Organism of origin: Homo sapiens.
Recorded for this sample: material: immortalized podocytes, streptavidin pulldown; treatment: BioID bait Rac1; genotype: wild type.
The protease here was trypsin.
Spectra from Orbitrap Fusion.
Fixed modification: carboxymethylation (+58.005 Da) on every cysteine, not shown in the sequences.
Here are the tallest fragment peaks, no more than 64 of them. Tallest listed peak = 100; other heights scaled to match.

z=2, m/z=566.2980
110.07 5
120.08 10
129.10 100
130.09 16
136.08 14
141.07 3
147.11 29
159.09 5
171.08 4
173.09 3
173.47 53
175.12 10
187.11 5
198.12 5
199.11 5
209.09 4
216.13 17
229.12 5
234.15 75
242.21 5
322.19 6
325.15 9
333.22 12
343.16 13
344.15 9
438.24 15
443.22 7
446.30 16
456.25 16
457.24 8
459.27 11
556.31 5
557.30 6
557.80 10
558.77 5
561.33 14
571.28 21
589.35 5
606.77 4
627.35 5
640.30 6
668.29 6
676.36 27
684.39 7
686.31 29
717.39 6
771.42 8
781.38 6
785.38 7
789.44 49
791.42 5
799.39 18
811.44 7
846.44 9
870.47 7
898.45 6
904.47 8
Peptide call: [Formyl]-GEKLDDLVSK, probability 90%
Mods: formylation on the N-terminus
Formula: C48H82N12O19
Calculated mass: 1130.5819 Da
Mass error: -0.4 ppm
Explained intensity: 70%
Cleavages seen: 8 of 9
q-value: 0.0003
From protein: Synaptobrevin homolog YKT6 (YKT6, O15498)
Species: Homo sapiens
Peak labels: [(129.10, "y1-18"), (130.09, "y1-17"), (147.11, "y1"), (187.11, "internal VS"), (216.13, "y2-18"), (229.12, "internal LD"), (234.15, "y2"), (325.15, "b3-18"), (333.22, "y3"), (343.16, "b3"), (344.15, "internal LDD"), (438.24, "b4-18"), (443.22, "internal DDLV"), (446.30, "y4"), (456.25, "b4"), (459.27, "y8^2+"), (557.30, "precursor-18^2+"), (561.33, "y5"), (571.28, "b5"), (668.29, "b6-18"), (676.36, "y6"), (686.31, "b6"), (781.38, "b7-18"), (789.44, "y7"), (799.39, "b7"), (870.47, "a8"), (898.45, "b8")]